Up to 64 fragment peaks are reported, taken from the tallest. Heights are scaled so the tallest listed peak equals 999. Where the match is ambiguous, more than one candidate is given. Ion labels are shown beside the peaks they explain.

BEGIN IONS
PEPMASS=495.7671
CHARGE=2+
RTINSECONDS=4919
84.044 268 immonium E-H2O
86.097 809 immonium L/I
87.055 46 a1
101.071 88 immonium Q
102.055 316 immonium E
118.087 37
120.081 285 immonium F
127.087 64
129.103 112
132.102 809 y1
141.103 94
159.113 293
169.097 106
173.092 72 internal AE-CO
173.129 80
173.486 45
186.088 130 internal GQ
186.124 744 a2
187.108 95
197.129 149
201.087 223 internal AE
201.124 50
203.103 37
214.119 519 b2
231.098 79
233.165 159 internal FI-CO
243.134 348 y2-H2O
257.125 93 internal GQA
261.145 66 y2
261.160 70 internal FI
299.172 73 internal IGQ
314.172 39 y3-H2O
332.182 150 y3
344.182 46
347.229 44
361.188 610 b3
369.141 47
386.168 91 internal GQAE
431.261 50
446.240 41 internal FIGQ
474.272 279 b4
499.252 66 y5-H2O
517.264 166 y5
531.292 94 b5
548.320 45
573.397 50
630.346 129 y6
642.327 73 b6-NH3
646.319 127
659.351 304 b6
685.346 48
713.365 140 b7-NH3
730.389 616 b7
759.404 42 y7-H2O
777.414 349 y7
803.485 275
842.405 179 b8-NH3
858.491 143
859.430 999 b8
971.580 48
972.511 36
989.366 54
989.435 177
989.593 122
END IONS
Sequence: NVFIGQAEL [99%]
Mods: none
Formula: C45H71N11O14
Theoretical neutral mass: 989.5182 Da
Precursor error: +1.5 ppm
Bonds covered: 7 of 8
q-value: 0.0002
Observed mass: 989.520 Da
Stretches of unproven order: N1-V2
Likely co-fragmented peptide: SVTELLSKL, charge 2, m/z 495.30; its peaks: 187.108 is b2, 347.229 is y3, 573.397 is y5, 803.485 is y7, 858.491 is b8

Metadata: Taxonomy: Homo sapiens. Sample details: run type: fraction series; strain: SK-N-MC expressing HLA-A*02:01; material: cells; health: Ewing sarcoma; treatment: untreated; extract: HLA class I peptides (bb7.2 immunoprecipitation); fraction: 4. No digest: the peptides were measured without adding a protease. Data were collected on Orbitrap Fusion.